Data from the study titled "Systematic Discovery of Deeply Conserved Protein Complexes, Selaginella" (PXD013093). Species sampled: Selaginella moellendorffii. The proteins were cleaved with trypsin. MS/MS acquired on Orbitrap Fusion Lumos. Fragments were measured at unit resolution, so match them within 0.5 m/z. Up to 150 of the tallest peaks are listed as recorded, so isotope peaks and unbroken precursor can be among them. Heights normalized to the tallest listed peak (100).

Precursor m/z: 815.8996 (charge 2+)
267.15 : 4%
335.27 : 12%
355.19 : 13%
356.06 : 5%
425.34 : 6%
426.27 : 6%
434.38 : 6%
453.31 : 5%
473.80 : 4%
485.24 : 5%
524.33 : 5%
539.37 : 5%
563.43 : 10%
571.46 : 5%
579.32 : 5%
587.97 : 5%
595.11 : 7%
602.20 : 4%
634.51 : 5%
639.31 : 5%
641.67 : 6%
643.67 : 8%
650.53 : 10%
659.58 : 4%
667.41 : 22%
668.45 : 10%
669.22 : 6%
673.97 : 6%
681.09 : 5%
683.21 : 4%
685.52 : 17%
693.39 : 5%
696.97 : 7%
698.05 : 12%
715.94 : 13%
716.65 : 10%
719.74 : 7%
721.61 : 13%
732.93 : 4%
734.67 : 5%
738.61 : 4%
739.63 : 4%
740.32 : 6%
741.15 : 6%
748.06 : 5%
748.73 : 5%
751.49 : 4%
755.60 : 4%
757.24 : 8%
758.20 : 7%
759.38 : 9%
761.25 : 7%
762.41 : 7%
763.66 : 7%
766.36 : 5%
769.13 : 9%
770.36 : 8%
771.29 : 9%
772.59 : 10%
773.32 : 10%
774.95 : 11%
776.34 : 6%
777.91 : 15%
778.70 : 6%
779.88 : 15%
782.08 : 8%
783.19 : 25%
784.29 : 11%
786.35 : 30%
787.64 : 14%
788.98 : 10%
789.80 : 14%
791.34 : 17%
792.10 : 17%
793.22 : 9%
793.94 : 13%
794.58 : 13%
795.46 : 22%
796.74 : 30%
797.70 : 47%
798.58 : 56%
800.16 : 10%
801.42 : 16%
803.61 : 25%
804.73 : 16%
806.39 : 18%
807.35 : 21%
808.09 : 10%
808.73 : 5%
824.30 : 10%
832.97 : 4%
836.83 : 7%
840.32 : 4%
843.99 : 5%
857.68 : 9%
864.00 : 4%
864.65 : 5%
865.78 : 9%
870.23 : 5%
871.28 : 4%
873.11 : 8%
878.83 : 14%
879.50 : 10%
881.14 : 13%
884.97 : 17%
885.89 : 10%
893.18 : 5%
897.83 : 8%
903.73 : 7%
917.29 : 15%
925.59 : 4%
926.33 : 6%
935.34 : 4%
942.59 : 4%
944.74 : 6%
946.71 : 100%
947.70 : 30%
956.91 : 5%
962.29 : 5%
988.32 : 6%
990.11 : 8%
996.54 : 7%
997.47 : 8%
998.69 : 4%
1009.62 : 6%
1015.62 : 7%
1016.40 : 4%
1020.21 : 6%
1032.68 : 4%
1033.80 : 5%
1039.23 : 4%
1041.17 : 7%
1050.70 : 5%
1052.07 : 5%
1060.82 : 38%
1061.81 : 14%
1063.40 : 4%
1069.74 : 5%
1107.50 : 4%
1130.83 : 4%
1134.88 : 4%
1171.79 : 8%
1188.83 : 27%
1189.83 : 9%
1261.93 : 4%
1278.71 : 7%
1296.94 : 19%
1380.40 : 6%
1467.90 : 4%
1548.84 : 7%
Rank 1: EALEQNPQSAEVTSK
Confidence in the match: secure, 99%
Formula: C67H111N19O28
Calculated monoisotopic mass: 1629.7846 Da
Precursor error: +0.0 ppm
Bonds covered: 8 of 14
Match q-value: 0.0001
Precursor neutral mass: 1629.785 Da
Order not fixed by the main ion series: E1-E4, P7-Q8, T13-K15
Matched peaks:
  335.27 y3
  434.38 y4
  563.43 y5
  634.51 y6
  721.61 y7
  946.71 y9
  1060.82 y10
  1188.83 y11
  571.46 b5
  685.52 b6
  1296.94 b12
  1171.79 y11-NH3
  1050.70 b10-H2O
  1278.71 b12-H2O
  1467.90 b14-NH3
  807.35 precursor-H2O++
  947.70 y9 isotope
  1061.81 y10 isotope
  1189.83 y11 isotope